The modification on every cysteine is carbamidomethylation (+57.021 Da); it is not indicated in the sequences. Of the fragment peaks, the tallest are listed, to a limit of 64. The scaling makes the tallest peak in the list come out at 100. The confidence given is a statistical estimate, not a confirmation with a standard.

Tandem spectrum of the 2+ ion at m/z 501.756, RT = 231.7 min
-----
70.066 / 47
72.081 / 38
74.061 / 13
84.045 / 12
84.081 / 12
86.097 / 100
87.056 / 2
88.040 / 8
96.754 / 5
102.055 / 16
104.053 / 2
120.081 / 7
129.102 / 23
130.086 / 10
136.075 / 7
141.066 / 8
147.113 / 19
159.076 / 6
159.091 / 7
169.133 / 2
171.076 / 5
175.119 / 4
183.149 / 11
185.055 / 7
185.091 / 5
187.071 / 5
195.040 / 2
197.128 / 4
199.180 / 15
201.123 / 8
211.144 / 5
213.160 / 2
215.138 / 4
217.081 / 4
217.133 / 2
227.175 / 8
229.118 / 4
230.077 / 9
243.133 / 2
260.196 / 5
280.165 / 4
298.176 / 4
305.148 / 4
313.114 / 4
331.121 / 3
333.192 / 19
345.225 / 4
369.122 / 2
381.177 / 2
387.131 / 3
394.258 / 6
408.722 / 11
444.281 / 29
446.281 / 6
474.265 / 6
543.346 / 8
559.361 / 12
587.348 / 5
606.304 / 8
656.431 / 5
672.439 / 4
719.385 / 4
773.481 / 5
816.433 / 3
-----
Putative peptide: ADPLSWWK (98%)
Modifications: none
Theoretical neutral mass: 1001.4971 Da
Matched intensity: 47%
Bonds covered: 5 of 7
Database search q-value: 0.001
Precursor neutral mass: 1001.497 Da
Marked peaks: 70.066 -> immonium P; 84.081 -> immonium K-NH3; 86.097 -> immonium L/I; 88.040 -> immonium D; 129.102 -> y1-H2O; 130.086 -> y1-NH3; 147.113 -> y1; 159.076 -> a2; 159.091 -> immonium W; 187.071 -> b2; 280.165 -> int. PLS-H2O; 298.176 -> int. PLS; 333.192 -> y2; 408.722 -> y6²⁺; 606.304 -> y4; 719.385 -> y5; 816.433 -> y6

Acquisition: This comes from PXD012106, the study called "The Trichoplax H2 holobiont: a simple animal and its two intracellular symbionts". Sample from Trichoplax sp. H2. Sample conditions: material: whole animals. The peptides result from digestion with trypsin. Acquisition: HCD on Q Exactive.